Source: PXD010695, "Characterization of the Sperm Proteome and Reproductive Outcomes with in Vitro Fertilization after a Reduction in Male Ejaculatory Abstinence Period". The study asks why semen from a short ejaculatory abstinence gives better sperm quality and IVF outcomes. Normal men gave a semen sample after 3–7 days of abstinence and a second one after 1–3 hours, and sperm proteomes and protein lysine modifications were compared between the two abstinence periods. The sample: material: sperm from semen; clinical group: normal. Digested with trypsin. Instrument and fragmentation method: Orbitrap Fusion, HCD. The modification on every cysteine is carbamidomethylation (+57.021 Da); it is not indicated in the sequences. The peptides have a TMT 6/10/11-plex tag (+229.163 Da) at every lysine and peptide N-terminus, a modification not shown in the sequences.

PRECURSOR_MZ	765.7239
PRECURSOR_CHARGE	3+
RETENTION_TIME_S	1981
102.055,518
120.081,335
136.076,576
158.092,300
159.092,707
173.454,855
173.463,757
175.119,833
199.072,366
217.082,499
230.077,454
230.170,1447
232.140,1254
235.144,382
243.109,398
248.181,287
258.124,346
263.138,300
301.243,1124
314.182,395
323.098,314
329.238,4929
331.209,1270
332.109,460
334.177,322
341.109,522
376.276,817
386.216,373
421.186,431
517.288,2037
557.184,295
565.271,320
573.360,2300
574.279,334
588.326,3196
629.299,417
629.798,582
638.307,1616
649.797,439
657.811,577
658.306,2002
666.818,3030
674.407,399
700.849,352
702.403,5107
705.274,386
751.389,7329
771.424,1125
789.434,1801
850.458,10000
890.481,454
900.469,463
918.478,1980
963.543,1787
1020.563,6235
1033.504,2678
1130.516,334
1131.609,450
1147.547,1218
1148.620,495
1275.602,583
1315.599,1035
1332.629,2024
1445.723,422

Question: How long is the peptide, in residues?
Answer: It has 18 residues.

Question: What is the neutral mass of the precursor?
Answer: With 1.00728 as the proton mass, (m/z − 1.00728) × 3 = 2294.150 Da.

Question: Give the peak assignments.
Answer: 175.119 = y1+ +R; 232.140 = y2+ +G; 331.209 = y3+ +V; 517.288 = y4+ +W; 588.326 = y5+ +A; 751.389 = y6+ +Y; 850.458 = y7+ +V; 963.543 = y8+ +I; 1020.563 = y9+ +G; 1148.620 = y10+ +Q; 329.238 = b1+ +V; 573.360 = b3+ +PF; 702.403 = b4+ +E; 789.434 = b5+ +S; 918.478 = b6+ +E; 1033.504 = b7+ +D; 1147.547 = b8+ +N; 1275.602 = b9+ +Q; 1332.629 = b10+ +G; 1445.723 = b11+ +I; 158.092 = y1-NH3+; 314.182 = y3-NH3+; 771.424 = b5-H2O+; 900.469 = b6-H2O+; 1130.516 = b8-NH3+; 1315.599 = b10-NH3+; 301.243 = a1+; 674.407 = a4+; 890.481 = a6+; 199.072 = ES-H2O internal; 217.082 = ES internal; 230.077 = DN internal; 235.144 = VY-CO internal; 243.109 = NQ internal; 258.124 = AW internal; 263.138 = VY internal; 332.109 = SED internal; 334.177 = VYA internal; 421.186 = YAW internal; 705.274 = PFESED internal; 102.055 = E immonium; 120.081 = F immonium; 136.076 = Y immonium; 159.092 = W immonium; 230.170 = whole tag

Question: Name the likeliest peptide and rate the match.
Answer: VPFESEDNQGIVYAWVGR, 99%

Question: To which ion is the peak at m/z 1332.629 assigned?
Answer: The peak at m/z 1332.629 belongs to b10+, i.e. the first 10 residues (VPFESEDNQG), charge 1+.

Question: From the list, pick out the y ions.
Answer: y1, y2, y3, y4, y5, y6, y7, y8, y9 and y10.

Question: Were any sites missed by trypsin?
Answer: None present.

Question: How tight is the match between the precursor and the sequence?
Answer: The error is -1.6 ppm, given a calculated m/z of 765.7251.